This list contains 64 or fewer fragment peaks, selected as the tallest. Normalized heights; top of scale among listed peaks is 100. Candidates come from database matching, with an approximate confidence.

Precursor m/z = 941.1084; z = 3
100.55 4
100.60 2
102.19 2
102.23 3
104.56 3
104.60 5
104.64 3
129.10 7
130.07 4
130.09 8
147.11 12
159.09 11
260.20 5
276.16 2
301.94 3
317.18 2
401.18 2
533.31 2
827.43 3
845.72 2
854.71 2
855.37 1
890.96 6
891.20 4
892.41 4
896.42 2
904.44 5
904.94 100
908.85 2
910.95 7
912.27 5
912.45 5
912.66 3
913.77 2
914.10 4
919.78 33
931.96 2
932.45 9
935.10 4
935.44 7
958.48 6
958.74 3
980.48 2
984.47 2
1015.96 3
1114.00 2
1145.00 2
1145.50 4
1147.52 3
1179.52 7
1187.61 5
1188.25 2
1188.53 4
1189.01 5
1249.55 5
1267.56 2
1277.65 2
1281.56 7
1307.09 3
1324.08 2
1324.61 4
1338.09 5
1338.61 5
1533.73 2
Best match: LSESHRLHQFFRDM(ox)DDEESWIK, 0.90
Elemental formula: C123H181N35O40S | Cleavages seen: 6 of 21 | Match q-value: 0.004 | Organism: Mus musculus | Neutral mass: 2820.303 Da
Peaks accounted for: y1-H2O+ (129.10); y1-NH3+ (130.09); y1+ (147.11); imm. W (159.09); y2+ (260.20); y4+ (533.31); b13++ (827.43); b14-NH3++ (892.41); prec-CH4SO+++ (919.78); prec-H2O+++ (935.10); prec-NH3+++ (935.44); b16++ (1015.96); b18++ (1145.00); b18++ isotope (1145.50); b19-H2O++ (1179.52); b19++ (1188.53); b20++ (1281.56); b21++ (1338.09)

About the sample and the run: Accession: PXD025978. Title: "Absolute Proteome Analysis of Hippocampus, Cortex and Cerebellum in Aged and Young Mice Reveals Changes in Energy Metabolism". Taxonomy: Mus musculus. Conditions of this sample: strain: C57BL/10J; extract: SDS lysate, MED FASP LysC and trypsin digest. Digestion: trypsin. Instrument: Q Exactive HF, HCD.